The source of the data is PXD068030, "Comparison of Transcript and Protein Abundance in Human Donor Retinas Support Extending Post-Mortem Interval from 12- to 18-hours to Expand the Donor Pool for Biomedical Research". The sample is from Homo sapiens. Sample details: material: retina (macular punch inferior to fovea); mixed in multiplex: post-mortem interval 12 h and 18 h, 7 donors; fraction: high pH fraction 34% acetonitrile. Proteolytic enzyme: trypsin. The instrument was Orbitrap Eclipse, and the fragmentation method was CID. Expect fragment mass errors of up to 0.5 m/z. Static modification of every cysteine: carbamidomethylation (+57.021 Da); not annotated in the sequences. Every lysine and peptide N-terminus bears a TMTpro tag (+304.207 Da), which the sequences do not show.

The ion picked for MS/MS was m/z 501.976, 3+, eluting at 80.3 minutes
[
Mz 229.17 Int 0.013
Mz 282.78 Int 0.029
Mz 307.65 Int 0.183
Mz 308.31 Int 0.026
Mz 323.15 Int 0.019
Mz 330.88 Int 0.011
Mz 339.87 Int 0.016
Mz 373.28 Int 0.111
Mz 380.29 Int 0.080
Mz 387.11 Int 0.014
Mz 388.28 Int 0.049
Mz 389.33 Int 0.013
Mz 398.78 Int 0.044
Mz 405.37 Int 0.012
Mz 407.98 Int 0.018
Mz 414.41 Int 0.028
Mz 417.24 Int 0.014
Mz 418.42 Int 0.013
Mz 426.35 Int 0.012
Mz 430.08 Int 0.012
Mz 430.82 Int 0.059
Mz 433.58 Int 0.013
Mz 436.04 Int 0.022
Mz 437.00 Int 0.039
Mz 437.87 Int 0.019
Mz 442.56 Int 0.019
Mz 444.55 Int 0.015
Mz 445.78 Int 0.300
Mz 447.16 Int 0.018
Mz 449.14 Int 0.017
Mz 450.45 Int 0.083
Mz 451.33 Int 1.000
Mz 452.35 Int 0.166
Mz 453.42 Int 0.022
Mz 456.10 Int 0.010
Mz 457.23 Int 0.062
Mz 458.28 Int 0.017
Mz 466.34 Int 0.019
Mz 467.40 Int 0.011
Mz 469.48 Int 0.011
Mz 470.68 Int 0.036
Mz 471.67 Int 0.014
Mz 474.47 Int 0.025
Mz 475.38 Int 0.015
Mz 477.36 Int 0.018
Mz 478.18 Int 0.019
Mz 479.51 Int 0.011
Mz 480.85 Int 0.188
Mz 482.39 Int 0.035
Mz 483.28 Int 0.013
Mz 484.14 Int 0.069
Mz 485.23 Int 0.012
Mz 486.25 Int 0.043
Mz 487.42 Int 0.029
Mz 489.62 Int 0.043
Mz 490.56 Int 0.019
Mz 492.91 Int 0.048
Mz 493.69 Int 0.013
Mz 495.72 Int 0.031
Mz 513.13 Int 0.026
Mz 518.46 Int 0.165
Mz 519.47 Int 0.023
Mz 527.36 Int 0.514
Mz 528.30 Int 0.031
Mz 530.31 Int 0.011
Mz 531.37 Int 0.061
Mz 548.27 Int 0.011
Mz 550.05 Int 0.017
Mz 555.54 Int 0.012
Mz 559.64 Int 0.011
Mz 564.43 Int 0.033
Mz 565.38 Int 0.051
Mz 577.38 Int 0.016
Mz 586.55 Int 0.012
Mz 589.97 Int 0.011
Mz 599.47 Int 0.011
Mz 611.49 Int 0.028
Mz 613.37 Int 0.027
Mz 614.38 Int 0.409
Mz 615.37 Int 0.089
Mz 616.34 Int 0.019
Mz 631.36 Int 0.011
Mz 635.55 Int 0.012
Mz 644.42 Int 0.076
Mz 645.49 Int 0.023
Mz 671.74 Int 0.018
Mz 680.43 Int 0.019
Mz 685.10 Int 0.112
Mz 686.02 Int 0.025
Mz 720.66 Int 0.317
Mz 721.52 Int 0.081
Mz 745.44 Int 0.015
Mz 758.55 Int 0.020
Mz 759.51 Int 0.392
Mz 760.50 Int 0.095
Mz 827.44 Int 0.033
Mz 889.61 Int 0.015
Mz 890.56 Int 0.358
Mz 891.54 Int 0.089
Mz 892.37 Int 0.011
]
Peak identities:
m/z 451.33: y1
m/z 614.38: y2
m/z 307.65: y2++
m/z 373.28: y3++
m/z 430.82: y4++
m/z 531.37: b2
m/z 644.42: b3
m/z 759.51: b4
m/z 380.29: b4++
m/z 890.56: b5
m/z 445.78: b5++
m/z 527.36: b6++
m/z 518.46: b6-H2O++
m/z 452.35: y1 isotope
m/z 615.37: y2 isotope
m/z 645.49: b3 isotope
m/z 760.50: b4 isotope
m/z 891.54: b5 isotope
Assignment: LLLDMYK
Conf.: 99%
Mods: only the fixed ones | Calculated mass: 1502.9028 Da | Share of listed intensity explained: 63% | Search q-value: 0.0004 | Protein: E3 ubiquitin-protein ligase BRE1B (RNF40, O75150) | Neutral mass: 1502.906 Da | Order taken from the database: L1-L2